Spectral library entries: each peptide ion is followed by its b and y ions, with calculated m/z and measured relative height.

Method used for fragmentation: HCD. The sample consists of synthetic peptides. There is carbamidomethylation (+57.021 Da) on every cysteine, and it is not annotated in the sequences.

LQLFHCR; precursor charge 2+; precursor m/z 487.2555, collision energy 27
175.119 [5.00] <y1> | 242.150 [58.01] <b2> | 310.142 [3.00] <y4++> | 335.150 [10.00] <y2> | 355.234 [11.00] <b3>
366.684 [15.00] <y5++> | 430.713 [14.00] <y6++> | 472.209 [27.00] <y3> | 619.277 [47.00] <y4> | 639.361 [2.00] <b5>
732.361 [100.00] <y5> | 860.420 [8.00] <y6>

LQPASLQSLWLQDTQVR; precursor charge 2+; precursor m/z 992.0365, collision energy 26
175.119 [3.00] <y1> | 242.150 [15.00] <b2> | 274.187 [2.00] <y2> | 402.246 [2.00] <y3> | 410.240 [2.00] <b4>
497.272 [10.00] <b5> | 503.294 [5.00] <y4> | 610.356 [4.00] <b6> | 618.321 [7.00] <y5> | 738.414 [3.00] <b7>
746.379 [10.00] <y6> | 825.446 [2.00] <b8> | 859.463 [15.00] <y7> | 871.465 [100.00] <y15++> | 935.495 [2.00] <y16++>
938.531 [3.00] <b9> | 1045.542 [24.00] <y8> | 1124.610 [3.00] <b10> | 1158.627 [6.00] <y9> | 1237.694 [1.00] <b11>
1245.659 [14.00] <y10> | 1373.717 [9.00] <y11> | 1486.801 [3.00] <y12> | 1573.833 [4.00] <y13> | 1741.923 [7.00] <y15>

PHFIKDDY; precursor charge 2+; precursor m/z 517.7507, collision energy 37
182.081 [27.00] <y1> | 235.119 [100.00] <b2> | 297.108 [7.00] <y2> | 369.700 [3.00] <b6++> | 382.187 [14.00] <b3>
427.214 [3.00] <b7++> | 469.224 [21.00] <y7++> | 495.271 [4.00] <b4> | 540.230 [38.99] <y4> | 653.314 [12.00] <y5>
800.383 [10.00] <y6> | 937.441 [3.00] <y7>